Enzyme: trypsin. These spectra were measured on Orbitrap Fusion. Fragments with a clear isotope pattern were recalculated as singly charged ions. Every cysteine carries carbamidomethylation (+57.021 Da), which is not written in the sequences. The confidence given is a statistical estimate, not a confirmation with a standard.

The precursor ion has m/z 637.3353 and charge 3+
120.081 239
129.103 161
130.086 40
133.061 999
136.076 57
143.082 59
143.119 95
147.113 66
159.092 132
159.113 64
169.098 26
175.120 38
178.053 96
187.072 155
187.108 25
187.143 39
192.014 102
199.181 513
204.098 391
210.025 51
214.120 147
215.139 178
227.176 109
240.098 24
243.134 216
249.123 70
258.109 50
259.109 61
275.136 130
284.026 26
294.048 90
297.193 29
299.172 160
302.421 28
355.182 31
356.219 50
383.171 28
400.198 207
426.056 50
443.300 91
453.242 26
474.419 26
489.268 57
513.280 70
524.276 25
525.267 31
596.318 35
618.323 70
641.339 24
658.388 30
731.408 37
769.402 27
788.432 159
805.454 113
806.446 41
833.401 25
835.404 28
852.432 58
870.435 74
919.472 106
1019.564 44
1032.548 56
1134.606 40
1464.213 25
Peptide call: LIEFGDTDTLFTNPAKK (confidence 0.99)
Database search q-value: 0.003
Order not shown by the fragments: F4-T7, D8-L10, T12-N13, P14-K16
Fragment annotation:
mz,ion
147.11,y1
443.30,y4
658.39,y6
805.45,y7
1134.61,y10
227.18,b2
356.22,b3
129.10,y1-H2O
130.09,y1-NH3
788.43,y7-NH3
833.40,y15-H2O++
199.18,a2
297.19,int PAK
120.08,imm(F)